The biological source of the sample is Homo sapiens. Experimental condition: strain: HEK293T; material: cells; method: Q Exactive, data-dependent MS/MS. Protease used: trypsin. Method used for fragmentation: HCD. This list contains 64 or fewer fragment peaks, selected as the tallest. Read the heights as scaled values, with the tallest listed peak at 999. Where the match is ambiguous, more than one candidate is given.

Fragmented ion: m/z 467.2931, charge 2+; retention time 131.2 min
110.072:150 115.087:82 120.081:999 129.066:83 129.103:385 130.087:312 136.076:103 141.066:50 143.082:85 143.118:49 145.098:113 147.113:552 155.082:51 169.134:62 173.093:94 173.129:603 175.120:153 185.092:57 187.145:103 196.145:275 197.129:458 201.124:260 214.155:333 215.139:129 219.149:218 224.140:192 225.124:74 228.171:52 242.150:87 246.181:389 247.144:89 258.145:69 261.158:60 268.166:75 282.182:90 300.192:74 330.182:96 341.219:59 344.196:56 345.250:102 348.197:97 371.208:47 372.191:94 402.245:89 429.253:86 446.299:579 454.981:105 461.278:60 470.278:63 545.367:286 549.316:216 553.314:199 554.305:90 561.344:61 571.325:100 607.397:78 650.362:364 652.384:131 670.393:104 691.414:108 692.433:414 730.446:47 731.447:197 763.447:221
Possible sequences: {"QLFVTVVK": "99%"}
Chemical formula: C45H76N10O11
Precursor mass error: +2.3 ppm
Matched intensity: 60%
Bonds covered: 6 of 7
From protein: Ankyrin repeat domain-containing protein 17 (ANKRD17, O75179)
Residues: 1997-2004
Neutral mass: 932.572 Da
Order not shown by the fragments: Q1-L2
Fragment annotation:
- 120.081: Imm-F
- 129.103: y1-18
- 130.087: y1-17
- 147.113: y1
- 173.129: internal VT-28
- 201.124: internal VT
- 214.155: a2
- 215.139: y4-17^2
- 219.149: internal FV-28
- 224.140: b2-18
- 225.124: b2-17
- 228.171: y2-18
- 242.150: b2
- 246.181: y2
- 247.144: internal FV
- 261.158: internal LF
- 282.182: internal VTV-18
- 300.192: internal VTV
- 345.250: y3
- 371.208: b3-18
- 372.191: b3-17
- 446.299: y4
- 461.278: internal LFVT
- 470.278: b4-18
- 545.367: y5
- 571.325: b5-18
- 670.393: b6-18
- 692.433: y6